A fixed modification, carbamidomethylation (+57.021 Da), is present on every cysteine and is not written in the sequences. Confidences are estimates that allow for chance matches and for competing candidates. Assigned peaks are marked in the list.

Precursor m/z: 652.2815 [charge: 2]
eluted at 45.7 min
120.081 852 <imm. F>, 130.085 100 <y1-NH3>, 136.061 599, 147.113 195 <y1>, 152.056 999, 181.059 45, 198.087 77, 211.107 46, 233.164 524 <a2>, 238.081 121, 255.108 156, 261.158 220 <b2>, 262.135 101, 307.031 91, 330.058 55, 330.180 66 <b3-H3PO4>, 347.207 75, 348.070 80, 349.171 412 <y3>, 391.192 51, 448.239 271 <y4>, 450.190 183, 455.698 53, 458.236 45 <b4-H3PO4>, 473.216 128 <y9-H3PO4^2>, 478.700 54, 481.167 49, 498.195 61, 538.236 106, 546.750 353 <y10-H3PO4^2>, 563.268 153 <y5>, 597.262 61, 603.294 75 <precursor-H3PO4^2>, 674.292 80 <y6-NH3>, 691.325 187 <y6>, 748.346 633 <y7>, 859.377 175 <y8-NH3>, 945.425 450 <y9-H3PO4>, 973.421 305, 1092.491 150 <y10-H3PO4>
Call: LFS(+79.97)QGQDVSDK (firm)
PTMs: phosphorylation on S3; Formula: C52H83N14O23P; Theoretical neutral mass: 1302.5493 Da; Precursor mass error: -0.7 ppm; Protein: Afadin (Afdn, Q9QZQ1); Residues: 1793-1803; Neutral mass: 1302.548 Da

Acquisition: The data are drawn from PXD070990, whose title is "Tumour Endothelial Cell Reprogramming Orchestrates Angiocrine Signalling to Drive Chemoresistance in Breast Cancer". Sample source (organism): Mus musculus. Experimental condition: strain: MMTV-PyMT tumour-derived cancer cells; material: cultured tumour epithelial cells; time: 2 days; extract: phosphopeptides (TiO2 enrichment). Cleaved with trypsin. MS/MS acquired on Q Exactive.